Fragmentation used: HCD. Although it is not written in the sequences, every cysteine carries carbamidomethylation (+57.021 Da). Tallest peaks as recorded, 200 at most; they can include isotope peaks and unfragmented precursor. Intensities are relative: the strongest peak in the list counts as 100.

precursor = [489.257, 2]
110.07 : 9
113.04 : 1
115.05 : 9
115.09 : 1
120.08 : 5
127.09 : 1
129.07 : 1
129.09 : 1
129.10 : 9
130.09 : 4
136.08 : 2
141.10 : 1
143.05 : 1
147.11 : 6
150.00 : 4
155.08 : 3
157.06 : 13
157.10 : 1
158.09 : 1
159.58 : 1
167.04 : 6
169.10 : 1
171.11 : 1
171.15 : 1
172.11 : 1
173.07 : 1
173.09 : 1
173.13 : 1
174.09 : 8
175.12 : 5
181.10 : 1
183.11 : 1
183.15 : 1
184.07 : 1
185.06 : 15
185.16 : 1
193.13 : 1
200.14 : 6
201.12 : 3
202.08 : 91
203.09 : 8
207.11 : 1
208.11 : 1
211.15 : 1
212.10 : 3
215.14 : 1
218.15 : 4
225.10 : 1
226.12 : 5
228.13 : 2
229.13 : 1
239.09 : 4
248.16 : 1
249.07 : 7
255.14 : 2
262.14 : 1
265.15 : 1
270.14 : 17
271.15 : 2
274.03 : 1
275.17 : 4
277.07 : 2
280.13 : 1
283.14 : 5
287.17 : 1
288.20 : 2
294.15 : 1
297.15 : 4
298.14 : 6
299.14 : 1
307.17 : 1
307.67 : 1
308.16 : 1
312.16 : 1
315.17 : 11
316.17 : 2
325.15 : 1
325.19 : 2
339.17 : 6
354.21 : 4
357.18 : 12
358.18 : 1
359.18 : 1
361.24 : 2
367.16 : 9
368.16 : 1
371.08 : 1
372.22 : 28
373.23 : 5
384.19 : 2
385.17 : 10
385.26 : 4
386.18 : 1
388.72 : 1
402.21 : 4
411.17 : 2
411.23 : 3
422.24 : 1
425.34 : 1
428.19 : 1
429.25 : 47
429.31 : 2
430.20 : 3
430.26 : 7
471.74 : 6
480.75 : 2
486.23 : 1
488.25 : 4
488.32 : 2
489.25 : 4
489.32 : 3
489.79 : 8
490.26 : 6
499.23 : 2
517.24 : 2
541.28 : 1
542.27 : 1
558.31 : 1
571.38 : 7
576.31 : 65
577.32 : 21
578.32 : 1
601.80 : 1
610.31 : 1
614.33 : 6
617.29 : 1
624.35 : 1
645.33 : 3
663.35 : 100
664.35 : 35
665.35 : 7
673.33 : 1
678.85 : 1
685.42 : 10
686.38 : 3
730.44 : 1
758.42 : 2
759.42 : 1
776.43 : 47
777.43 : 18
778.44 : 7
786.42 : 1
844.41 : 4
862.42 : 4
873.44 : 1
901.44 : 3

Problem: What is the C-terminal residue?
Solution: K (lysine).

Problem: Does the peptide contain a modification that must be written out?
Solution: The answer is no.

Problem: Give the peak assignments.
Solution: [(147.11, "y1 +K"), (218.15, "y2 +A"), (275.17, "y3 +G"), (372.22, "y4 +P"), (429.25, "y5 +G"), (576.31, "y6 +F"), (663.35, "y7 +S"), (776.43, "y8 +L"), (388.72, "y8++"), (202.08, "b2 +SN"), (315.17, "b3 +L"), (129.10, "y1-H2O"), (130.09, "y1-NH3"), (200.14, "y2-H2O"), (201.12, "y2-NH3"), (354.21, "y4-H2O"), (645.33, "y7-H2O"), (758.42, "y8-H2O"), (184.07, "b2-H2O"), (185.06, "b2-NH3"), (297.15, "b3-H2O"), (298.14, "b3-NH3"), (384.19, "b4-H2O"), (385.17, "b4-NH3"), (174.09, "a2"), (287.17, "a3"), (127.09, "int(GP-CO)"), (129.07, "int(GA)"), (155.08, "int(GP)"), (212.10, "int(GPG)"), (226.12, "int(PGA)"), (228.13, "int(NL)"), (283.14, "int(GPGA)"), (120.08, "F immonium"), (203.09, "b2 isotope"), (316.17, "b3 isotope"), (373.23, "y4 isotope"), (386.18, "b4-NH3 isotope"), (577.32, "y6 isotope"), (578.32, "y6 2nd isotope"), (664.35, "y7 isotope"), (665.35, "y7 2nd isotope"), (777.43, "y8 isotope"), (778.44, "y8 2nd isotope")]

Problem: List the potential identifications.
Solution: {"SNLSFGPGAK": "99%"}

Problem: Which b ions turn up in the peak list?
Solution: b2 and b3.

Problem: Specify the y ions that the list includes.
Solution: y1, y2, y3, y4, y5, y6, y7 and y8.

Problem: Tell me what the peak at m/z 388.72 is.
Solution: Ion y8++ is the peak at m/z 388.72: the last 8 residues (LSFGPGAK), charge 2+.

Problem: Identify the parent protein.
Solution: Protein FAM90A1 (FAM90A1, Q86YD7), residues 282 to 291; the same sequence is also encoded elsewhere (other genes: 19).